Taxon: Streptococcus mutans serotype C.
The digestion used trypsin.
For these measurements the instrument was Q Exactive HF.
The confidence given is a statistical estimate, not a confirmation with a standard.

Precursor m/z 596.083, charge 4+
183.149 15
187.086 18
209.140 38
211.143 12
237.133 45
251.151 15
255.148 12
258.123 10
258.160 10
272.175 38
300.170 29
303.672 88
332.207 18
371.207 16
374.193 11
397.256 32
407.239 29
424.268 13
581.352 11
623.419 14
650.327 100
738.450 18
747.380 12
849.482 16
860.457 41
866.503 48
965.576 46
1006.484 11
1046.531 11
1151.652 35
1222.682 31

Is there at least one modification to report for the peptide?
No reportable modification.

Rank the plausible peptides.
{"HVLGQDPLWLAWVQDLIHLK": "confident"}

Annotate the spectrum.
  397.256 y3
  623.419 y5
  738.450 y6
  866.503 y7
  965.576 y8
  1151.652 y9
  1222.682 y10
  237.133 b2
  407.239 b4
  650.327 b6
  747.380 b7
  374.193 b7^2
  860.457 b8
  1046.531 b9
  849.482 y7-NH3
  332.207 b3-H2O
  209.140 a2
  183.149 internal-PL-CO
  211.143 internal-PL
  251.151 internal-IH
  258.123 internal-AW
  272.175 internal-LW-CO
  300.170 internal-LW
  371.207 internal-WLA